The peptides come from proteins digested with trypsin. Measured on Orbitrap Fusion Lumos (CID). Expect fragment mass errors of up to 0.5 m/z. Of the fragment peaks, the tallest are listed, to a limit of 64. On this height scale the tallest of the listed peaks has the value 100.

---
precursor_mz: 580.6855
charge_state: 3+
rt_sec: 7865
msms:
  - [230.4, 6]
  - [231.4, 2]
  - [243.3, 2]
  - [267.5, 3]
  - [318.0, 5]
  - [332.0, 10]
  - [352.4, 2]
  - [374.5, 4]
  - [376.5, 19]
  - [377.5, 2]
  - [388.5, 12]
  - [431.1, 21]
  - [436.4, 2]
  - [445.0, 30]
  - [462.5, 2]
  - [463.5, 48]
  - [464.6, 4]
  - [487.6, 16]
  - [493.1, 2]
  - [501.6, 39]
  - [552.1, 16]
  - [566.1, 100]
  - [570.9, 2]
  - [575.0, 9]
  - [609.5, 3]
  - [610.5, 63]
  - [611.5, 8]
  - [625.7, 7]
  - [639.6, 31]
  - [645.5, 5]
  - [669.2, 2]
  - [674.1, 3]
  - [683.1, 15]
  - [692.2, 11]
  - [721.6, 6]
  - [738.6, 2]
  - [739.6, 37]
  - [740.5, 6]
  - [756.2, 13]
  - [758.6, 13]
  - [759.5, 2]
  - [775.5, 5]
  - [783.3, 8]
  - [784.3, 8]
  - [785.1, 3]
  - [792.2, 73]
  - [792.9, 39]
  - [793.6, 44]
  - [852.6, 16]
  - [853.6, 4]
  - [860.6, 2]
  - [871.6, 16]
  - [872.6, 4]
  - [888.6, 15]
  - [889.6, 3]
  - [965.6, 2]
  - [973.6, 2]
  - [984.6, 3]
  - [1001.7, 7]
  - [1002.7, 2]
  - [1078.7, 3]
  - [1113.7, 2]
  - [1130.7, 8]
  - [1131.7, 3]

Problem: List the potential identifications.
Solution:
  [TMT6plex]-FRELIIEFSK[TMT6plex]	0.99

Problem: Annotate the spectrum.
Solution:
| m/z | ion |
|---|---|
| 376.5 | y1 |
| 463.5 | y2 |
| 610.5 | y3 |
| 739.6 | y4 |
| 852.6 | y5 |
| 965.6 | y6 |
| 1078.7 | y7 |
| 332.0 | b3²⁺ |
| 775.5 | b4 |
| 388.5 | b4²⁺ |
| 888.6 | b5 |
| 445.0 | b5²⁺ |
| 1001.7 | b6 |
| 501.6 | b6²⁺ |
| 1130.7 | b7 |
| 566.1 | b7²⁺ |
| 639.6 | b8²⁺ |
| 721.6 | y4-H2O |
| 645.5 | b3-NH3 |
| 758.6 | b4-NH3 |
| 575.0 | parent-H2O³⁺ |
| 464.6 | y2 M+1 |
| 611.5 | y3 M+1 |
| 740.5 | y4 M+1 |
| 759.5 | b4-NH3 M+1 |
| 853.6 | y5 M+1 |
| 889.6 | b5 M+1 |
| 1002.7 | b6 M+1 |
| 1131.7 | b7 M+1 |

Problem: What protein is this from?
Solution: Epidermal growth factor receptor (EGFR, P00533), residues 961 to 970.

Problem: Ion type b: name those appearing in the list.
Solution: b3, b4, b5, b6, b7 and b8.